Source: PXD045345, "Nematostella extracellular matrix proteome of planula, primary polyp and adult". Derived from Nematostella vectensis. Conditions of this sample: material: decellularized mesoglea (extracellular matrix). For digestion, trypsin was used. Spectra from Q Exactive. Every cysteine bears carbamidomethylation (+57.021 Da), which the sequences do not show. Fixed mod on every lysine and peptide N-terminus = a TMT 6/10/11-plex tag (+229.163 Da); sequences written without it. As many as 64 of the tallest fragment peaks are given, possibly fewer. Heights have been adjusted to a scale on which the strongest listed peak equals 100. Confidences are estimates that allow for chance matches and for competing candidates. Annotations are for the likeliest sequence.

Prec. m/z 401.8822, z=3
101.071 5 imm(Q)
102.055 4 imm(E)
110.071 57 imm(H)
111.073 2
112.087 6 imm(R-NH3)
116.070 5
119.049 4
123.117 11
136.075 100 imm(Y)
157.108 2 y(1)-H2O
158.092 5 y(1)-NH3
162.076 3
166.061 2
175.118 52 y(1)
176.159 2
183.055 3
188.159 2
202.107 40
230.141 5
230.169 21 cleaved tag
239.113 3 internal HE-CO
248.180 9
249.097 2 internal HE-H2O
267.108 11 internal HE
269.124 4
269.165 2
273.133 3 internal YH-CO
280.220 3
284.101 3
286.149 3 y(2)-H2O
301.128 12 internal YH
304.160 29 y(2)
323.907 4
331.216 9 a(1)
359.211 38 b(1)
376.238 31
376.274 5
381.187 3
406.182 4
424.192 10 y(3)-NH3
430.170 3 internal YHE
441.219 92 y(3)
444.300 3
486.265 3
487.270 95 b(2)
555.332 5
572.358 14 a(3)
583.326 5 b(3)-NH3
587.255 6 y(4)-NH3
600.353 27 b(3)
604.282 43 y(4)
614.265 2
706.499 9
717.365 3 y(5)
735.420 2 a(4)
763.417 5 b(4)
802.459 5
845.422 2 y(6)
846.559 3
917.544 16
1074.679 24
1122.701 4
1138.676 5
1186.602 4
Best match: EQLYHER (99%)
Modifications: only the fixed ones
Chemical formula: C50[13C]4H83N14[15N]O16
Mass error: +0.1 ppm
Explained intensity: 74%
Bonds covered: 6 of 6
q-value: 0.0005
Source protein: Breast cancer metastasis-suppressor 1-like protein (NEMVEDRAFT_v1g107990, A7S7R6)
Residues: 74-80
Neutral mass: 1202.625 Da
Order not fixed by the main ion series: none